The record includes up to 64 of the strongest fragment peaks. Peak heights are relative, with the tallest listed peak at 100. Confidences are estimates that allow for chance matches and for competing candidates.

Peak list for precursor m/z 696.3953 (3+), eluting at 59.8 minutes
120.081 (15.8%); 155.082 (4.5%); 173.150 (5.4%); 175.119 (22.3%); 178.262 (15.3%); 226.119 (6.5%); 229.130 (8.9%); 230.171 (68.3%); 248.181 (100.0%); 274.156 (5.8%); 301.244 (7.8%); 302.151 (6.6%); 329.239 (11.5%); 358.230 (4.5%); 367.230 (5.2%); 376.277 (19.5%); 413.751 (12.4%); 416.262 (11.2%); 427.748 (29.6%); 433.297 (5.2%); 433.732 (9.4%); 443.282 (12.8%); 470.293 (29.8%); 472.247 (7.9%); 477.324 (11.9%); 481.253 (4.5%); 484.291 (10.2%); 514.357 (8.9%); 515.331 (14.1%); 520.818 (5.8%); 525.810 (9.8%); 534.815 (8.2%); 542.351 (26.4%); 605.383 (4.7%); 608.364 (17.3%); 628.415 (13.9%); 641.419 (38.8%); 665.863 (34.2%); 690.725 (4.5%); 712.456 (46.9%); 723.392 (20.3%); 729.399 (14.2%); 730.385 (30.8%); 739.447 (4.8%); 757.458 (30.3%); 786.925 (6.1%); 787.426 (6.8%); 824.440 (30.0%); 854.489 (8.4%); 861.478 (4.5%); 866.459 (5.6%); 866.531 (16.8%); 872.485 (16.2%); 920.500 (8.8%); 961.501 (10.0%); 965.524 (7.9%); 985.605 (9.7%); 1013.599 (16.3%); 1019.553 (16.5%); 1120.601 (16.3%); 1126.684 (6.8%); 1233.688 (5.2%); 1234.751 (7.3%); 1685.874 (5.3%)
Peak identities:
  376.28 y1 +K[+229.1629]
  477.32 y2 +T
  608.36 y3 +M
  723.39 y4 +D
  824.44 y5 +T
  961.50 y6 +H
  481.25 y6(2+)
  329.24 b1 +[+229.1629]-V
  443.28 b2 +N
  542.35 b3 +V
  641.42 b4 +V
  712.46 b5 +A
  866.53 b7 +PG
  1013.60 b8 +F
  1126.68 b9 +I
  472.25 y6-H2O(2+)
  301.24 a1
  514.36 a3
  985.61 a8
  690.73 prec-NH3(3+)
  226.12 internal-APG
  302.15 internal-PGF
  120.08 imm F
  230.17 whole tag
Candidate: [+229.1629]-VNVVAPGFIHTDMTK[+229.1629], probability 99%
Chemical formula: C89[13C]8H157N21[15N]2O25S | Mass error: -0.5 ppm | Share of listed intensity explained: 43% | Bonds covered: 13 of 14 | Protein match: 3-oxoacyl-[acyl-carrier-protein] reductase (Cbr4, G3H3B9) | Residues: 172-186

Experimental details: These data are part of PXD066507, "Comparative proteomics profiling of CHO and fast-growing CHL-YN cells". Species of origin: Cricetulus griseus. Proteins were subjected to digestion with trypsin. Fragment spectra were generated by HCD and measured on Orbitrap Fusion Lumos.